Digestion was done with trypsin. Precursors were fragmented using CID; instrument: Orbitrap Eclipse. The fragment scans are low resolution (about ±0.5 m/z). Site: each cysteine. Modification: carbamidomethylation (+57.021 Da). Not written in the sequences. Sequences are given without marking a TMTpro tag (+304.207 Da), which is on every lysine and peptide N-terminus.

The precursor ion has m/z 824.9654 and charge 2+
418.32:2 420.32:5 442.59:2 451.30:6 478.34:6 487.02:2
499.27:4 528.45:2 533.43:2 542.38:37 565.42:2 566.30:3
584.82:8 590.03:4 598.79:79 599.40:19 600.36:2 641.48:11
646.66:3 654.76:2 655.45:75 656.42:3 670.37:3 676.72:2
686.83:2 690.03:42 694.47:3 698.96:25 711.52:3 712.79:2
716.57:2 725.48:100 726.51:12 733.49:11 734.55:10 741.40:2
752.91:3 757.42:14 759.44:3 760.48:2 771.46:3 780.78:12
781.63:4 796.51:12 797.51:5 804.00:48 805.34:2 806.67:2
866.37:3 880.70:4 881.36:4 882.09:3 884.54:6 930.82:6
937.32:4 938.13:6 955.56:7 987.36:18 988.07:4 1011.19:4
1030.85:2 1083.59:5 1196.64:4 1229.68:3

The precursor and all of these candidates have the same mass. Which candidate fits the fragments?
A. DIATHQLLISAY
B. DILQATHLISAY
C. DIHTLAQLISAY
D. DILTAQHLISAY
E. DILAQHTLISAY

C fits best. The b and y ions that match come to 11 for A, 13 for B, 17 for C, 13 for D and 13 for E.

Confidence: very strong, 99%
Fragment assignments: 566.30 (y5); 694.47 (y6); 1229.68 (y11); 420.32 (b1); 533.43 (b2); 670.37 (b3); 771.46 (b4); 884.54 (b5); 955.56 (b6); 1083.59 (b7); 542.38 (b7++); 1196.64 (b8); 598.79 (b8++); 655.45 (b9++); 698.96 (b10++); 866.37 (b5-H2O)